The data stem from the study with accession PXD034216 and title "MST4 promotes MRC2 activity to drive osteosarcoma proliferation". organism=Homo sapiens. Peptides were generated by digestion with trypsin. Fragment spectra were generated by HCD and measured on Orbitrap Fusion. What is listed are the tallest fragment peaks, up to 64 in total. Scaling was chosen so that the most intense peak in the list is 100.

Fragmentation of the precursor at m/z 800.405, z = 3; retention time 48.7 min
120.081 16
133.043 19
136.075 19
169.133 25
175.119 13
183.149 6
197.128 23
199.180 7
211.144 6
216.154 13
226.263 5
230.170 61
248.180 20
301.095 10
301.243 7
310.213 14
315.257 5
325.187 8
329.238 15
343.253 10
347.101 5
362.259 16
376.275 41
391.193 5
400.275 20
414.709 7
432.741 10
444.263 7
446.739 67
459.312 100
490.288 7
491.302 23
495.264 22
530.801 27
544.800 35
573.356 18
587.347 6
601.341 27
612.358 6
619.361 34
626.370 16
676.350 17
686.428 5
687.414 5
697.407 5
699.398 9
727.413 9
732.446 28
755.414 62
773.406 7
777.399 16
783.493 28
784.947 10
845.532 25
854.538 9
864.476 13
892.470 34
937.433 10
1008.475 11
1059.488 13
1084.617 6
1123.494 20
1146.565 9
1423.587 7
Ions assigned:
mz,ion
376.275,y1 +K[TMT6plex]
491.302,y2 +D
619.361,y3 +Q
732.446,y4 +L
845.532,y5 +L
490.288,b2 +[TMT6plex]-M[Oxidation]L
676.350,b4 +GE
777.399,b5 +T
937.433,b6 +C[Carbamidomethyl]
1008.475,b7 +A
1123.494,b8 +D
601.341,y3-H2O
612.358,b4-CH4SO
1423.587,b11-H2O
347.101,internal C[Carbamidomethyl]AD
133.043,imm C(cam)
230.170,cleaved tag
Possible peptides:
  [TMT6plex]-M[Oxidation]LGETC[Carbamidomethyl]ADC[Carbamidomethyl]GTILLQDK[TMT6plex] (0.98)
Chemical formula: C94[13C]8H173N23[15N]2O34S3 | Calculated monoisotopic mass: 2398.1948 Da | Share of listed intensity explained: 31% | Bond coverage: 11 of 16 | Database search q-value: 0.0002 | Protein match: Protein ZNRD2 (ZNRD2, O60232) | Species: Homo sapiens | Neutral mass: 2398.193 Da | Residues whose order the peaks leave open: M1-L2, G3-E4, C9-I12